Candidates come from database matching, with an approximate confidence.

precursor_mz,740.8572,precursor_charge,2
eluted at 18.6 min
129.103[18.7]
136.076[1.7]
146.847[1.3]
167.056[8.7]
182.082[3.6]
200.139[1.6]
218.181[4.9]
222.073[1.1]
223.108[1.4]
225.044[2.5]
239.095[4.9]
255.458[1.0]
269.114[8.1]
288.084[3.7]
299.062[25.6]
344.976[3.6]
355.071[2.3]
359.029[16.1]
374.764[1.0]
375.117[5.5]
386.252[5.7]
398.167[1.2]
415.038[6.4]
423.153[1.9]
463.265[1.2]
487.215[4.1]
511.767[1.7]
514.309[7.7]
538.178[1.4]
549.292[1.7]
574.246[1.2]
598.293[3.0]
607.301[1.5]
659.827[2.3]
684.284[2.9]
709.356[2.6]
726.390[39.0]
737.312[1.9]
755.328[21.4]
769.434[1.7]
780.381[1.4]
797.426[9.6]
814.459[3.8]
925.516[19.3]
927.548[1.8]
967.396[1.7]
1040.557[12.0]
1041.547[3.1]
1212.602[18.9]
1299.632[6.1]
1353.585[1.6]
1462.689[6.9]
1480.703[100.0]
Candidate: KTRQPDAKDGDSY
P(correct): 0.99
Next best: none found
Modifications: none
Monoisotopic mass: 1479.6954 Da
Explained intensity: 69%
Cleavages seen: 9 of 12
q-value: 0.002
Taxon: Homo sapiens
What each peak is: 182.082 = y(1) | 269.114 = y(2) | 684.284 = y(6) | 755.328 = y(7) | 967.396 = y(9) | 386.252 = b(3) | 514.309 = b(4) | 726.390 = b(6) | 797.426 = b(7) | 925.516 = b(8) | 463.265 = b(8)²⁺ | 1040.557 = b(9) | 549.292 = b(10)²⁺ | 1212.602 = b(11) | 1299.632 = b(12) | 423.153 = y(4)-H2O | 538.178 = y(5)-H2O | 737.312 = y(7)-H2O | 709.356 = b(6)-NH3 | 511.767 = b(9)-H2O²⁺ | 598.293 = b(11)-NH3²⁺ | 769.434 = a(7) | 1480.703 = precursor | 200.139 = internal AK | 288.084 = internal DGD | 375.117 = internal DGDS | 136.076 = imm(Y)

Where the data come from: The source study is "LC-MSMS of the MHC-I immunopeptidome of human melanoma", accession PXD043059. Organism(s): Homo sapiens. Conditions of this sample: extract: MHC class I immunoprecipitated peptides. The peptides went into the measurement without being digested by a protease. Acquisition was done on orbitrap.